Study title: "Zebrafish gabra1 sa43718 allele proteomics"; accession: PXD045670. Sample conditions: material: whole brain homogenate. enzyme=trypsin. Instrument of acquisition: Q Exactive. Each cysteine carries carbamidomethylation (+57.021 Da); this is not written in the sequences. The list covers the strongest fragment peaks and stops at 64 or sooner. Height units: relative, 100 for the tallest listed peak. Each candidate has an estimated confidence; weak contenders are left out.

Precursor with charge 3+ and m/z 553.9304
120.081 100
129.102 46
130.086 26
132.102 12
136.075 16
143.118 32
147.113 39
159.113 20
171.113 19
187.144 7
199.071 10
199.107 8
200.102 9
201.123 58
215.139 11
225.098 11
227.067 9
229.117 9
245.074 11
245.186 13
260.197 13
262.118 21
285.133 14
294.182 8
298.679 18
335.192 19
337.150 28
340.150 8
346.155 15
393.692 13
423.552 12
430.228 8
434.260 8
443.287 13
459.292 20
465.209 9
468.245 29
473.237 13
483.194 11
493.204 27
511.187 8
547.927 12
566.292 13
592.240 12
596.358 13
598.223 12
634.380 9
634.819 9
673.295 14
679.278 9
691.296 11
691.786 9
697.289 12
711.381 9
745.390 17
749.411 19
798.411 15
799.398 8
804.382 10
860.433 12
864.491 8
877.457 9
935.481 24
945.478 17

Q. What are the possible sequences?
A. EDFHSVFSDHAQIK - 99%

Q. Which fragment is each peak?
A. 120.081 [imm. F], 129.102 [y1-H2O], 130.086 [y1-NH3], 147.113 [y1], 227.067 [b2-H2O], 245.074 [b2], 260.197 [y2], 298.679 [y5 2+], 423.552 [y11 3+], 459.292 [y4], 473.237 [y8 2+], 511.187 [b4-H2O], 547.927 [parent-H2O 3+], 566.292 [y10 2+], 592.240 [b10-H2O 2+], 596.358 [y5], 598.223 [b5-H2O], 634.819 [y11 2+], 691.786 [b12-H2O 2+], 697.289 [b6-H2O], 711.381 [y6], 798.411 [y7], 945.478 [y8]